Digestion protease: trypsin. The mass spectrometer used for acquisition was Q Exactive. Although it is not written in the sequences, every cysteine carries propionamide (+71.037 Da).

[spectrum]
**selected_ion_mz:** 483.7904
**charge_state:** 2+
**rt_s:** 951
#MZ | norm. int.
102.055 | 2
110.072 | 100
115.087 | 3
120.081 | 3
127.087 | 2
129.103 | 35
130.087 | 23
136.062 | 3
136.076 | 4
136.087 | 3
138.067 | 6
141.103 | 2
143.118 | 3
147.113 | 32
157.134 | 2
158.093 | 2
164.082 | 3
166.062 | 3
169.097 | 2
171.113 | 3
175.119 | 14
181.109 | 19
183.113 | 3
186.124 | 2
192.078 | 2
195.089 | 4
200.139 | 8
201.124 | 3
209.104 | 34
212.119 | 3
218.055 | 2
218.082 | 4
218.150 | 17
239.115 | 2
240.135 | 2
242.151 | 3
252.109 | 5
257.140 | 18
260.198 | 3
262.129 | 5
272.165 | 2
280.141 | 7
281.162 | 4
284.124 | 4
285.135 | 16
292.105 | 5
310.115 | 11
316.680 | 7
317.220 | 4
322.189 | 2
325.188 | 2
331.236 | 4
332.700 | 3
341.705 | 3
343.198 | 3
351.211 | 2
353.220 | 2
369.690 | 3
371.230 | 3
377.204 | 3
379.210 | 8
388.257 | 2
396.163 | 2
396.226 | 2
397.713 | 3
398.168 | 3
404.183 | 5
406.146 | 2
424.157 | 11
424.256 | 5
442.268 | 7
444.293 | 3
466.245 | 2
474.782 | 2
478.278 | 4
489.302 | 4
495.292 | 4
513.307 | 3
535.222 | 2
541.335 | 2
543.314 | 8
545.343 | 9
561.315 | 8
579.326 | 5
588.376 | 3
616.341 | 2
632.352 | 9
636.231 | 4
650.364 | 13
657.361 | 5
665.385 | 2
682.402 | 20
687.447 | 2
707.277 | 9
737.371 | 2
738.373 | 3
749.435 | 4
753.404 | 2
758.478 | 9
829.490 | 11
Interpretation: HAAVVTAVAK, near certain
Modified residues: none; Formula: C43H75N13O12; Monoisotopic mass: 965.5658 Da; Matched intensity: 56%; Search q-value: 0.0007; Measured neutral mass: 965.566 Da; Termini: one end was not made by the enzyme; Order taken from the database: H1-A2
Fragment annotation:
147.11	y1
218.15	y2
317.22	y3
388.26	y4
489.30	y5
588.38	y6
687.45	y7
758.48	y8
209.10	b2
280.14	b3
379.21	b4
478.28	b5
579.33	b6
650.36	b7
749.44	b8
129.10	y1-H2O
130.09	y1-NH3
200.14	y2-H2O
201.12	y2-NH3
371.23	y4-NH3
262.13	b3-H2O
561.32	b6-H2O
281.16	b6-H2O++
632.35	b7-H2O
316.68	b7-H2O++
181.11	a2
474.78	prec-H2O++
143.12	int(AV-CO)
171.11	int(AV)
242.15	int(AAV)
343.20	int(TAVA)
110.07	imm(H)